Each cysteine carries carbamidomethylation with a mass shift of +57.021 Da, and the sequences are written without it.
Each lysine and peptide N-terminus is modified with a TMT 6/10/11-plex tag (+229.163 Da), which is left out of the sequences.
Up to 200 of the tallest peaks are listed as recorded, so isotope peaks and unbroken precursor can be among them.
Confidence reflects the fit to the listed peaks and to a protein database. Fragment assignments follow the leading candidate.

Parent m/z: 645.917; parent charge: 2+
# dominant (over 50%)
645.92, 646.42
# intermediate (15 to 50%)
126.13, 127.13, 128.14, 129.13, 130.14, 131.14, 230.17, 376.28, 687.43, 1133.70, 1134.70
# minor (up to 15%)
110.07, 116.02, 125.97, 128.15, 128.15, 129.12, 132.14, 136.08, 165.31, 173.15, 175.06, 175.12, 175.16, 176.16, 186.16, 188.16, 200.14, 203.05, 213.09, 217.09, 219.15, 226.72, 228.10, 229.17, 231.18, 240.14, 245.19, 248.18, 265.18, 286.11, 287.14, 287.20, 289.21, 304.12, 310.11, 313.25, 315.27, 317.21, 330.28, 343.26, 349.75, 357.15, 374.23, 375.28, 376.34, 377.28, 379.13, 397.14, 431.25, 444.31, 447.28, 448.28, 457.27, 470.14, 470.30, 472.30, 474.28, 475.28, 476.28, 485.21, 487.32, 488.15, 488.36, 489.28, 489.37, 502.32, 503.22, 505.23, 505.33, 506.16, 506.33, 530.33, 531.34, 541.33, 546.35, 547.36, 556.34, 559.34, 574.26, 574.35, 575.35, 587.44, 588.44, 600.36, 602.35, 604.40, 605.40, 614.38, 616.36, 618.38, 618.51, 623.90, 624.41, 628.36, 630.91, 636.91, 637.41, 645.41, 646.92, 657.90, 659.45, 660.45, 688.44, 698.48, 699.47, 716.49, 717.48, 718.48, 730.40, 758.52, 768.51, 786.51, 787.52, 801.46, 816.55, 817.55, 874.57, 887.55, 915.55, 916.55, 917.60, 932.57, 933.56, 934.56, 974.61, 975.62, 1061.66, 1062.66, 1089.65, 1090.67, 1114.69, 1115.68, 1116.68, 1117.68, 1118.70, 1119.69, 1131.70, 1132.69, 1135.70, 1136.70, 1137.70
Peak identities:
ion	m/z
tag reporter	126.13
tag reporter	127.13
tag reporter	128.14
tag reporter	129.13
tag reporter	130.14
tag reporter	131.14
tag reporter 13C	132.14
whole tag	230.17
whole tag 13C	231.18
a1	289.21
b1	317.21
b2	374.23
y1	376.28
y1 13C	377.28
a3	447.28
a3 13C	448.28
b3-H2O	457.27
b3	475.28
b3 13C	476.28
y2-H2O	487.32
y2	505.33
y2 13C	506.33
a4	546.35
a4 13C	547.36
b4-H2O	556.34
b4	574.35
b4 13C	575.35
y3	604.40
y3 13C	605.40
parent-H2O^2+	636.91
parent-H2O^2+ 13C	637.41
parent^2+	645.92
parent^2+ 13C	646.42
parent^2+ 13C2	646.92
a5	659.45
a5 13C	660.45
b5	687.43
b5 13C	688.44
y4-H2O	699.47
y4	717.48
y4 13C	718.48
a6	758.52
b6	786.51
y5	816.55
y5 13C	817.55
a7	887.55
b7	915.55
b7 13C	916.55
y6	917.60
Ranked matches:
1) SGTVLVEK - 0.99
Modifications: only the fixed ones | Molecular formula: C52[13C]8H105N11[15N]2O17 | Bond coverage: 7 of 7 | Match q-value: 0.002 | Source protein: Large ribosomal subunit protein uL5c (RPL5, O04603) | Position in protein: 43-50 | Protein's organism: Arabidopsis thaliana

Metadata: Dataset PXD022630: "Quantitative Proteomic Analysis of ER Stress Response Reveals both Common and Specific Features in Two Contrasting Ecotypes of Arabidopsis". Biological source: Arabidopsis thaliana. Recorded for this sample: material: whole seedlings. The digestion used trypsin. The instrument in this experiment was Q Exactive; ions were fragmented by HCD.